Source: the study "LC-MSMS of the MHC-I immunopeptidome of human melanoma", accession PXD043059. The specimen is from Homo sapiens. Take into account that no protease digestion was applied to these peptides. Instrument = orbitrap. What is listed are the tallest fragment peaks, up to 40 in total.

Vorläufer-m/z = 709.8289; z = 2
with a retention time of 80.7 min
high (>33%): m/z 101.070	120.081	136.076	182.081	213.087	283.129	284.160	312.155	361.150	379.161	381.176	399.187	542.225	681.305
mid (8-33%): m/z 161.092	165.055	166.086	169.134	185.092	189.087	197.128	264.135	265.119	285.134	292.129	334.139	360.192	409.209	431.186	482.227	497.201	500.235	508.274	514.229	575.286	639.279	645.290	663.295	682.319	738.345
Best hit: YSQYPVPDVSTY
Confidence in the match: high, 99%
Lower-ranked matches: none in contention
PTMs: none
Calculated monoisotopic mass: 1417.6402 Da
Mass error: +2.2 ppm
Matched intensity: 63%
Protein: RNA-binding protein 10 (RBM10, P98175)
Residues: 561-572
Taxon: Homo sapiens
Residues the ladder does not order: Y1-Q3, P7-S10
Marked peaks: {"101.07": "imm Q", "136.08": "imm Y", "182.08": "y1", "265.12": "y2-H2O", "283.13": "y2", "312.16": "int VPD", "360.19": "int YPV", "361.15": "b3-H2O", "379.16": "b3", "399.19": "int PDVS", "409.21": "int PVPD", "500.24": "int PDVST", "508.27": "int PVPDV", "514.23": "a4", "542.23": "b4", "639.28": "b5", "663.30": "y6-H2O", "681.31": "y6", "738.35": "b6"}